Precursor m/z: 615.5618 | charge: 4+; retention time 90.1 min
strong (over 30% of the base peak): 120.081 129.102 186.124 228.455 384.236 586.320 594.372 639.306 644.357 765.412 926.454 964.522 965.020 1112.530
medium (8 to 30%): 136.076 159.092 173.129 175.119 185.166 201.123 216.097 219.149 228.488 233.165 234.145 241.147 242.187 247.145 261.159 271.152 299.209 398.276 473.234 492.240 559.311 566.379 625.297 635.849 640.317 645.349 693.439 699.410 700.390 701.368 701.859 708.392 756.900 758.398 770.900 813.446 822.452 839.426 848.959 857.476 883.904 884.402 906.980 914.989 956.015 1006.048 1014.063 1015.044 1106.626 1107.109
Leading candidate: NRLPIVSDDLSHWSSIFMWR (99%)
Elemental formula: C112H167N31O30S
Fragment ions:
- y1, 175.119
- y3, 492.240
- y4, 639.306
- y6, 839.426
- y7, 926.454
- y8, 1112.530
- y9(2+), 625.297
- y14(2+), 883.904
- b2, 271.152
- b3, 384.236
- b4(2+), 241.147
- b5, 594.372
- b6, 693.439
- b13-H2O(2+), 758.398
- a5, 566.379
- imm(F), 120.081
- imm(W), 159.092
- y14(2+) 13C, 884.402

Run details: The sample originates from Homo sapiens. Recorded for this sample: strain: HEK-293T; material: nuclear extract; extract: mNeonGreen-Trap immunoprecipitation. The peptides result from digestion with trypsin. Instrument: Orbitrap Exploris 480 (fragmentation by HCD).